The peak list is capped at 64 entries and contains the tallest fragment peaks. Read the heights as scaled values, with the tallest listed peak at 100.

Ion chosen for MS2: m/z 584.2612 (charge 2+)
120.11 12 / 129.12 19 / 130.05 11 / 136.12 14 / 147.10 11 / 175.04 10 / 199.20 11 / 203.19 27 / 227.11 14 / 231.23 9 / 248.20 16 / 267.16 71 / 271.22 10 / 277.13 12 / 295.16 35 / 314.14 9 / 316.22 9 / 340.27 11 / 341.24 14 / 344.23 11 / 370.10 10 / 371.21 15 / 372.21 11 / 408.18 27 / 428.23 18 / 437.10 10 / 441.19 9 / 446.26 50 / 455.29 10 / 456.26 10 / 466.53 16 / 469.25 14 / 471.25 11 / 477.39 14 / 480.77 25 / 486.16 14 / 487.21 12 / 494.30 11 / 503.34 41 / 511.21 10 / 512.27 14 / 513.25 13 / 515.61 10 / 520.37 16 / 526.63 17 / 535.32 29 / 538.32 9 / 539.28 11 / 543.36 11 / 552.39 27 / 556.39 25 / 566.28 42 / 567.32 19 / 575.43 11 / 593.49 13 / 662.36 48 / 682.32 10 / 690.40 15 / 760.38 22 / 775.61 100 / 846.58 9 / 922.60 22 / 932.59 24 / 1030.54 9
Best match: M(ox)FLS(ph)FPTTK (95%)
Chemical formula: C51H79N10O17PS; Theoretical neutral mass: 1166.5083 Da; Error: -0.4 ppm; Share of listed intensity explained: 40%
Fragment annotation: 775.61 y_7-H3PO4; 267.16 a_2; 446.26 y_4; 662.36 y_6-H3PO4; 295.16 b_2; 535.32 parent-H3PO4^2; 408.18 b_3; 922.60 y_8-H3PO4; 760.38 y_6; 129.12 y_1-H2O; 248.20 y_2; 593.49 y_5; 277.13 b_2-H2O; 575.43 parent-H2O^2; 147.10 y_1

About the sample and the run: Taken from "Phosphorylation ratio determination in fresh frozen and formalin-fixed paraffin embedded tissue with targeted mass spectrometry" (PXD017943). The sample comes from Homo sapiens. Experimental condition: material: formalin-fixed paraffin-embedded brain tissue; clinical group: glioblastoma multiforme. The peptides were measured on Orbitrap Fusion Lumos. Fragments were measured at unit resolution, so match them within 0.5 m/z.